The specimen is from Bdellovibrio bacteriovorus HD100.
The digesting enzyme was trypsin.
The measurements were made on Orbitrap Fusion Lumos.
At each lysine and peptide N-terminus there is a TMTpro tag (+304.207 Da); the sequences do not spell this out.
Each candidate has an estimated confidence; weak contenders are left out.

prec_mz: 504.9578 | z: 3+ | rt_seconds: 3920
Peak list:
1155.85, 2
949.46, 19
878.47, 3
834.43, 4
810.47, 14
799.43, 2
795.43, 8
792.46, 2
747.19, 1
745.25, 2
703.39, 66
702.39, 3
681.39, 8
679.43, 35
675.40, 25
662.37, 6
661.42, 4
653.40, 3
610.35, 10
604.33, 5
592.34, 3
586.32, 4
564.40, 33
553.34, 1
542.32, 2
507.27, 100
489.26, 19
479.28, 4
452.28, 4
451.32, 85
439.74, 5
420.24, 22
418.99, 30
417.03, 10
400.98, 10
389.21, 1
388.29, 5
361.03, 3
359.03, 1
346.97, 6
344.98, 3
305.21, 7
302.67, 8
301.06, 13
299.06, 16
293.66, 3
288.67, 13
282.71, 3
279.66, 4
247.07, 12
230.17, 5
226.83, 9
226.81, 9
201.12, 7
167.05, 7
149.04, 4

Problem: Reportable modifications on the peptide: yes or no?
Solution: Negative.

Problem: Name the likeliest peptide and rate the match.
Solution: DSPVMDLK
Conf.: 99%

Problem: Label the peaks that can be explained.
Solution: b2 507.27; y1 451.32; b4 703.39; y3 679.43; y2 564.40; a4 675.40; b1 420.24; b2-H2O 489.26; b6 949.46; y4 810.47; int MD 247.07; whole tag 305.21; b3 604.33; a2 479.28; b3-H2O 586.32; b5 834.43; y3-H2O 661.42; y2++ 282.71; y4-H2O 792.46

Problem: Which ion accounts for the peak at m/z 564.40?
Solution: The ion observed at m/z 564.40 is y2. It represents the last 2 residues (LK), charge 1+.

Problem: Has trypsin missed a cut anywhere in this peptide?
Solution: None were missed.

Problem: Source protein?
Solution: 2-oxoglutarate-dependent ethylene/succinate-forming enzyme (Bd0452, Q6MQL3), residues 105 to 112.